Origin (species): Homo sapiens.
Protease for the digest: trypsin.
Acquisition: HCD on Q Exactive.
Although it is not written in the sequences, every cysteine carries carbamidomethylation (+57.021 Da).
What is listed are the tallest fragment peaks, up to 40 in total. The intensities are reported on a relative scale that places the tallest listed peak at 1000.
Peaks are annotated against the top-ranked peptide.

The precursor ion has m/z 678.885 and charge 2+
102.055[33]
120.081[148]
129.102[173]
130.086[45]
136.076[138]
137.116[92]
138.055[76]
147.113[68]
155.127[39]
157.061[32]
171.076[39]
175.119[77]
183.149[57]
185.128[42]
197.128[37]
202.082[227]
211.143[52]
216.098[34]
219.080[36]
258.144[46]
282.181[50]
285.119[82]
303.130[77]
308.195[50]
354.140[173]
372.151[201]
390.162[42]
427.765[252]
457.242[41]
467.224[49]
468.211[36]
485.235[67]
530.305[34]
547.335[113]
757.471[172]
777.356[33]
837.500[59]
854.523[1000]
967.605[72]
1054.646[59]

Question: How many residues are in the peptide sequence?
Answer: Length: 12 residues.

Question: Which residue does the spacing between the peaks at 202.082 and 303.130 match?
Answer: Gap of 101.048 observed, consistent with residue mass 101.048 for threonine (T).

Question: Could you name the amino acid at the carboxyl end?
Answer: R, arginine.

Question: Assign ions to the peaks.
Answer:
- y1, 175.119
- y4, 547.335
- y6, 757.471
- y7, 854.523
- y7 2+, 427.765
- y8, 967.605
- y9, 1054.646
- b2, 202.082
- b3, 303.130
- b4, 390.162
- y4-NH3, 530.305
- y7-NH3, 837.500
- b3-H2O, 285.119
- b4-H2O, 372.151
- b5-H2O, 485.235
- int LP-CO, 183.149
- int LP, 211.143
- int NT, 216.098
- int LPP, 308.195
- F immonium, 120.081

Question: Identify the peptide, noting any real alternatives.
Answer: SNTSLPPLPFKR
How sure: 99%

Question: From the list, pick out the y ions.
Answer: y1, y4, y6, y7, y8 and y9.